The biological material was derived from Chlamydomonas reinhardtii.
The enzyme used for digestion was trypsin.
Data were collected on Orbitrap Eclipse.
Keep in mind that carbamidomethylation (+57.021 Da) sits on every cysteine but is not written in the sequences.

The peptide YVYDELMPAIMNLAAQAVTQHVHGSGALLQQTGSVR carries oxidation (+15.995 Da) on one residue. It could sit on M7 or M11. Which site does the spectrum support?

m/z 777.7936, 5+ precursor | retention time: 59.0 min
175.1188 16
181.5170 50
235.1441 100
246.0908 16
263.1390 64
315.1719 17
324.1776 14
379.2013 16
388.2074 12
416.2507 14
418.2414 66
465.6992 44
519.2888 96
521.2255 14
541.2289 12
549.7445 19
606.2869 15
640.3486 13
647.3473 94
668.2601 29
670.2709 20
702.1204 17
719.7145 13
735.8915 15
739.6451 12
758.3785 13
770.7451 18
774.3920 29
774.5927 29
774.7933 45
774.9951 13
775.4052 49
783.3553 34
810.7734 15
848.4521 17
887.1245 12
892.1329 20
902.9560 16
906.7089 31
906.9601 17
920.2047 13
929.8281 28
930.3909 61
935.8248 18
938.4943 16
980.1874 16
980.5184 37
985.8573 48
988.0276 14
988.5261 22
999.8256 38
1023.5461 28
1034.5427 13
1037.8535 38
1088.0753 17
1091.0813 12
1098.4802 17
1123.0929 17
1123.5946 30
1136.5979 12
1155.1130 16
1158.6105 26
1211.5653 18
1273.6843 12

The modification lies on M7, hence YVYDELM[Oxidation]PAIMNLAAQAVTQHVHGSGALLQQTGSVR. y27³⁺ at 929.8281, b7 at 930.3909 and y29³⁺ at 985.8573: consistent with M7, not with M11.

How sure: 0.99
Fragment assignments:
175.1188  y1
235.1441  a2
246.0908  int(MN)
263.1390  b2
315.1719  y6-H2O²⁺
324.1776  y6²⁺
379.2013  y7-H2O²⁺
388.2074  y7²⁺
418.2414  y4
519.2888  y5
521.2255  int(YDEL)
541.2289  b4
640.3486  int(PAIMNL)
647.3473  y6
670.2709  b5
758.3785  y7-NH3
774.3920  precursor-NH3⁵⁺
774.5927  precursor-NH3⁵⁺ isotope
774.7933  precursor-NH3⁵⁺ 2nd isotope
774.9951  precursor-NH3⁵⁺ 3rd isotope
775.4052  y7
783.3553  b6
848.4521  y25³⁺
892.1329  y26³⁺
929.8281  y27³⁺
930.3909  b7
938.4943  y18²⁺
985.8573  y29³⁺
988.0276  y19²⁺
988.5261  y19²⁺ isotope
999.8256  b28³⁺
1023.5461  y20²⁺
1098.4802  b9
1123.0929  y22²⁺
1123.5946  y22²⁺ isotope
1158.6105  y23²⁺
1211.5653  b10
1273.6843  y13